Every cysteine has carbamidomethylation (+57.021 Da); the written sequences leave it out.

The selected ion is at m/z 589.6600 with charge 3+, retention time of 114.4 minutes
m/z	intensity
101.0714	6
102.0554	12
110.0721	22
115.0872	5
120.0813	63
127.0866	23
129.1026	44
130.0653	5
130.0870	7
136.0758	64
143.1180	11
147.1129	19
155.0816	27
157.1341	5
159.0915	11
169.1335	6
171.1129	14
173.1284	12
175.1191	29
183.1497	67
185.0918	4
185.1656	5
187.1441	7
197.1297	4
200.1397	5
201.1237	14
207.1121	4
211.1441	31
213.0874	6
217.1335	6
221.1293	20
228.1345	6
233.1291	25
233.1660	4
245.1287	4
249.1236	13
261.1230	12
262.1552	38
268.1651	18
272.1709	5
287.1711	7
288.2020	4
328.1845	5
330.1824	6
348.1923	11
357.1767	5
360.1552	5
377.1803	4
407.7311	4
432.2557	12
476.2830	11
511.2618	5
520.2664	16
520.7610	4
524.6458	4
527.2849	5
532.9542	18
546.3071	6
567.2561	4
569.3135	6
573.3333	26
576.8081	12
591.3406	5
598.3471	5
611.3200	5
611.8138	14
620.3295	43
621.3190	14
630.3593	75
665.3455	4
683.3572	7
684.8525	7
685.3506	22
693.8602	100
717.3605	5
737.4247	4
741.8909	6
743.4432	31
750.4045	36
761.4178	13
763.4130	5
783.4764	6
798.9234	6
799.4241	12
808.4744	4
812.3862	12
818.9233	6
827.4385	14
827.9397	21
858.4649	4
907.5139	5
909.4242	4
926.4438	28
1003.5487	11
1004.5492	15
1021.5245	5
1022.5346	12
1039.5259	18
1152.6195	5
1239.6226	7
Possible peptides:
* LGPLFSLLNENHREK - 90%
Elemental formula: C79H127N23O23; Theoretical neutral mass: 1765.9475 Da; Mass error: +6.0 ppm; Explained intensity: 45%
Assigned peaks: 147.1129 is y1 | 432.2557 is y3 | 569.3135 is y4 | 683.3572 is y5 | 926.4438 is y7 | 1039.5259 is y8 | 520.2664 is y8^2 | 1152.6195 is y9 | 576.8081 is y9^2 | 620.3295 is y10^2 | 693.8602 is y11^2 | 750.4045 is y12^2 | 798.9234 is y13^2 | 532.9542 is y13^3 | 827.4385 is y14^2 | 171.1129 is b2 | 268.1651 is b3 | 129.1026 is y1-18 | 130.0870 is y1-17 | 665.3455 is y5-18 | 909.4242 is y7-17 | 1021.5245 is y8-18 | 511.2618 is y8-18^2 | 611.3200 is y10-18^2 | 611.8138 is y10-17^2 | 684.8525 is y11-18^2 | 685.3506 is y11-17^2 | 741.8909 is y12-17^2 | 818.9233 is y14-17^2 | 143.1180 is a2 | 330.1824 is int LFS-18 | 348.1923 is int LFS | 357.1767 is int LNE | 102.0554 is imm. E | 110.0721 is imm. H | 120.0813 is imm. F | 827.9397 is y14^2 M+1

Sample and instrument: The sample is from Homo sapiens. The sample: material: peripheral blood mononuclear cells; treatment: inflammatory stimulation plus dexamethasone; extract: cytoplasmic proteins. Protein digestion was performed with trypsin. Fragmented by HCD.